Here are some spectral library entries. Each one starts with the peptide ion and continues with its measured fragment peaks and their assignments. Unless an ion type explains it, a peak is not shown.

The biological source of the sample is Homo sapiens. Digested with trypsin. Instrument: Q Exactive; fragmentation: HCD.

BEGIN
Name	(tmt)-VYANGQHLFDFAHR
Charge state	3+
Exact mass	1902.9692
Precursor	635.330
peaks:
[120.081, 7] (imm. F);
[136.076, 12] (imm. Y);
[158.092, 9] (y1-NH3+);
[172.072, 10] (int. NG);
[175.119, 60] (y1+);
[186.087, 6] (int. AN);
[209.103, 6] (int. AH);
[223.155, 14] (int. HL-CO);
[230.170, 33] (intact tag);
[251.150, 17] (int. HL);
[295.151, 18] (y2-NH3+);
[301.243, 21] (a1+);
[312.178, 12] (y2+);
[329.238, 43] (b1+);
[356.172, 6] (int. FAH);
[366.188, 8] (y3-NH3+);
[383.214, 10] (y3+);
[491.751, 12] (b7-NH3++);
[492.302, 54] (b2+);
[500.263, 25] (b7++);
[513.252, 9] (y4-NH3+);
[530.283, 89] (y4+);
[535.343, 7] (a3+);
[563.338, 56] (b3+);
[645.310, 29] (y5+);
[677.382, 40] (b4+);
[687.854, 8] (b10++);
[688.354, 9] (b10++ 13C);
[706.409, 6] (a5+);
[734.404, 51] (b5+);
[775.355, 9] (y6-NH3+);
[792.379, 74] (y6+);
[834.468, 39] (a6+);
[845.435, 12] (b6-NH3+);
[862.461, 100] (b6+);
[888.433, 11] (y7-NH3+);
[905.463, 67] (y7+);
[1042.521, 16] (y8+)
END
Confidence in the match: 0.99

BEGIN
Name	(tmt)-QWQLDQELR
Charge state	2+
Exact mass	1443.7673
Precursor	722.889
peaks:
[158.092, 13] (y1-NH3+);
[159.092, 4] (imm. W);
[175.119, 48] (y1+);
[230.170, 100] (intact tag);
[240.098, 17] (int. QE-H2O);
[244.093, 4] (int. DQ);
[258.109, 4] (int. QE);
[271.176, 15] (y2-NH3+);
[288.203, 68] (y2+);
[315.145, 4] (int. WQ);
[330.234, 30] (a1+);
[358.229, 60] (b1+);
[516.313, 11] (a2+);
[527.296, 10] (y4-H2O+);
[544.308, 27] (b2+);
[545.305, 77] (y4+);
[644.374, 4] (a3+);
[660.331, 12] (y5+);
[672.369, 43] (b3+);
[714.378, 4] (prec-NH3++);
[773.416, 8] (y6+);
[785.450, 15] (b4+);
[900.479, 47] (b5+);
[1000.542, 4] (a6+);
[1028.534, 16] (b6+);
[1087.554, 26] (y8+);
[1140.556, 4] (b7-NH3+);
[1157.575, 20] (b7+)
END
Confidence in the match: 0.99

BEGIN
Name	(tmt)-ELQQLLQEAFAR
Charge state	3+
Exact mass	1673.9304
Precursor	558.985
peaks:
[120.081, 21] (imm. F);
[158.093, 8] (y1-NH3+);
[175.119, 27] (y1+);
[191.118, 7] (int. AF-CO);
[201.087, 4] (int. EA);
[219.113, 5] (int. AF);
[229.130, 13] (y2-NH3+);
[230.170, 16] (intact tag);
[240.098, 12] (int. QE-H2O);
[242.150, 8] (int. LQ);
[246.156, 9] (y2+);
[258.108, 9] (int. QE);
[311.135, 5] (int. QEA-H2O);
[329.146, 9] (int. QEA);
[331.218, 9] (a1+);
[348.155, 4] (int. EAF);
[352.179, 8] (y6-H2O++);
[359.213, 44] (b1+);
[371.192, 4] (int. LQE);
[376.197, 7] (y3-NH3+);
[393.224, 9] (y3+);
[442.230, 3] (int. LQEA);
[444.303, 13] (a2+);
[447.236, 3] (y4-NH3+);
[454.287, 5] (b2-H2O+);
[464.262, 41] (y4+);
[472.297, 78] (b2+);
[572.361, 11] (a3+);
[575.294, 4] (y5-H2O+);
[593.304, 30] (y5+);
[600.356, 91] (b3+);
[700.420, 19] (a4+);
[703.353, 12] (y6-H2O+);
[704.336, 18] (y6-NH3+);
[711.389, 5] (b4-NH3+);
[721.363, 58] (y6+);
[728.415, 100] (b4+);
[813.502, 5] (a5+);
[834.448, 42] (y7+);
[841.499, 19] (b5+);
[947.531, 9] (y8+);
[954.580, 3] (b6+)
END
Confidence in the match: 0.99

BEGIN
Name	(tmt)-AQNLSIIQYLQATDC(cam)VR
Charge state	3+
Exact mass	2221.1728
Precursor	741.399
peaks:
[136.076, 31] (imm. Y);
[175.119, 23] (y1+);
[230.170, 26] (intact tag);
[242.150, 22] (int. IQ);
[264.134, 6] (int. QY-CO);
[274.187, 4] (y2+);
[276.065, 4] (int. DC(cam));
[292.129, 4] (int. QY);
[301.207, 10] (b1+);
[377.112, 5] (int. TDC(cam));
[405.213, 7] (int. IQY);
[416.193, 4] (y7-H2O++);
[417.191, 7] (y3-NH3+);
[429.266, 15] (b2+);
[434.218, 44] (y3+);
[515.312, 6] (a3+);
[532.219, 5] (y4-NH3+);
[543.309, 45] (b3+);
[549.245, 15] (y4+);
[628.399, 12] (a4+);
[650.292, 25] (y5+);
[656.392, 31] (b4+);
[715.430, 8] (a5+);
[721.330, 42] (y6+);
[725.414, 71] (b5-H2O+);
[743.425, 100] (b5+);
[828.514, 12] (a6+);
[831.379, 11] (y7-H2O+);
[832.364, 22] (y7-NH3+);
[838.497, 25] (b6-H2O+);
[849.389, 33] (y7+);
[856.509, 84] (b6+);
[962.473, 31] (y8+);
[969.595, 28] (b7+);
[1097.651, 21] (b8+);
[1125.535, 28] (y9+);
[1236.571, 10] (y10-NH3+);
[1253.591, 14] (y10+);
[1366.672, 6] (y11+)
END
Confidence in the match: 0.99